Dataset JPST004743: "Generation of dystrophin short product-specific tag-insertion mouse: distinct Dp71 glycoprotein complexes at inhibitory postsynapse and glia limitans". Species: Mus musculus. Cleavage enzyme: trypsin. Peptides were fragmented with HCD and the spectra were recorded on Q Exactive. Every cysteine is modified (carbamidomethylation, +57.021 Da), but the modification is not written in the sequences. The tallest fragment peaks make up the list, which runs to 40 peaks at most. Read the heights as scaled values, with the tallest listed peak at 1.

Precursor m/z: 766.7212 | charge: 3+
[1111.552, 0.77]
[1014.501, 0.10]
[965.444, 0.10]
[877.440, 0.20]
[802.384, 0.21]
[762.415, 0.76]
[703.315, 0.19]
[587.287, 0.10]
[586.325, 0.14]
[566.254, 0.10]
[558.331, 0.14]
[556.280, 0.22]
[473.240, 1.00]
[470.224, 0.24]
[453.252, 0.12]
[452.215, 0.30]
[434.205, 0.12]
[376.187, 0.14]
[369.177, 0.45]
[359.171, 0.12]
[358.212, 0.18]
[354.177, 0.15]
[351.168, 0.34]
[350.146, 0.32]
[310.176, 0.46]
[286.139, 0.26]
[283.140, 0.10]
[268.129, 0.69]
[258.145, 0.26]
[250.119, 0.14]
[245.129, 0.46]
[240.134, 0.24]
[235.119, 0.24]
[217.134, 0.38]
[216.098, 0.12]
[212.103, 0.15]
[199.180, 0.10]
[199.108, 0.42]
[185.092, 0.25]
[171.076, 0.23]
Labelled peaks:
y2 +YK	310.18
y7	762.42
y8 +D	877.44
y9 +H	1014.50
y10 +P	1111.55
y10^2	556.28
b2 +[Formyl]-IG	199.11
b3 +S	286.14
b3-H2O	268.13
b4-H2O	369.18
b5-H2O	470.22
a3	258.15
internal NP	212.10
internal TN	216.10
internal PF-CO	217.13
internal PH	235.12
internal PF	245.13
internal PNA	283.14
internal PHD	350.15
internal PNAA	354.18
internal PFL	358.21
internal NPF	359.17
internal FLD	376.19
internal PFLD	473.24
internal PFLDI	586.33
Candidates, best first:
#1 [Formyl]-IGSTTNPFLDIPHDPNAAVYK 40%
#2 anything else 60%